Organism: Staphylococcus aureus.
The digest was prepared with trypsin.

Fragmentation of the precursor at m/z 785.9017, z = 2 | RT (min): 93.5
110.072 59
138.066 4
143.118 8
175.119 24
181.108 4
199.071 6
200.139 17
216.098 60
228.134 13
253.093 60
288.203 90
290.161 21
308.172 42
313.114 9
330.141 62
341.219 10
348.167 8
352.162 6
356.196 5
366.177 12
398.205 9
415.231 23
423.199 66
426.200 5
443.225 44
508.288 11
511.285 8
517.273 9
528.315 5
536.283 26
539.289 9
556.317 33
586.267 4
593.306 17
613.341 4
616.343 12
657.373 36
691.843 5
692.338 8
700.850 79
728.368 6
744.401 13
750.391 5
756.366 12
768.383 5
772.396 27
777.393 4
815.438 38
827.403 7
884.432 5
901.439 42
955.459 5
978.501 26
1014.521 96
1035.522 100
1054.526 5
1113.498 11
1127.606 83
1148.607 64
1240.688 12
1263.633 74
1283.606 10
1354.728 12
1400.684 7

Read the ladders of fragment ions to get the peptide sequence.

The precursor sits at m/z 785.9017 with charge 2+, so the neutral mass is 1569.789 Da.

The y ions, taken from the C-terminus, build up from water plus a proton (19.018):
y1 175.119: +156.101 = R
y2 288.203: +113.084 = L/I
y4 517.273: +229.070 = maybe D + N; order not shown
y5 616.343: +99.070 = V
y6 744.401: +128.058 = Q
y7 815.438: +71.037 = A
y8 978.501: +163.063 = Y
y9 1035.522: +57.021 = G
y10 1148.607: +113.085 = L/I
y11 1263.633: +115.026 = D
y12 1400.684: +137.051 = H
Subtract the last y ion from the whole peptide (MH+): 170.11 = maybe A + V, or G + L/I; order not shown

b ladder, starting at 1.007 for a proton, read from the N-terminus:
b(n) 308.172: +307.165 = an unread stretch
b(n) 423.199: +115.027 = D
b(n) 536.283: +113.084 = L/I
b(n) 593.306: +57.023 = G
b(n) 756.366: +163.060 = Y
b(n) 827.403: +71.037 = A
b(n) 955.459: +128.056 = Q
b(n) 1054.526: +99.067 = V
b(n) 1283.606: +229.080 = maybe D + N; order not shown
The gap from the last b ion to the whole peptide (MH+, less water) is 269.18, which corresponds to maybe L/I + R; order not shown

These singly charged ions give only part of the sequence: [170.11 Da]HDLGYAQV[229.080 Da]LR. I and L are not distinguished.

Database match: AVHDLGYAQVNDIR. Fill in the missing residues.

170.11: AV, 170.106 by calculation
229.080: ND, 229.070 by calculation
Calculated mass 1569.790 Da; observed 1569.789 Da.

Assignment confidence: confident, 99%
Fragment annotation: immonium H at 110.072, a2 at 143.118, y1 at 175.119, int. QV-28 at 200.139, int. QV at 228.134, int. HD at 253.093, y2 at 288.203, b3-18 at 290.161, b3 at 308.172, int. VHD at 352.162, int. HDL at 366.177, b4 at 423.199, a5 at 508.288, y4 at 517.273, b5 at 536.283, b6 at 593.306, y5 at 616.343, y12-18(2+) at 691.843, y12-17(2+) at 692.338, y12(2+) at 700.850, a7 at 728.368, y6 at 744.401, y13(2+) at 750.391, b7 at 756.366, precursor-17(2+) at 777.393, y7 at 815.438, b8 at 827.403, b9 at 955.459, y8 at 978.501, y9 at 1035.522, b10 at 1054.526, y10 at 1148.607, y11 at 1263.633, b12 at 1283.606, y12 at 1400.684
Likely also present: SQNIILEDTPQGVR [z=2] - b2 at 216.098, b3 at 330.141, b4 at 443.225, y5 at 556.317, y6 at 657.373, y7 at 772.396, y8 at 901.439, y9 at 1014.521, y10 at 1127.606, y11 at 1240.688, y12 at 1354.728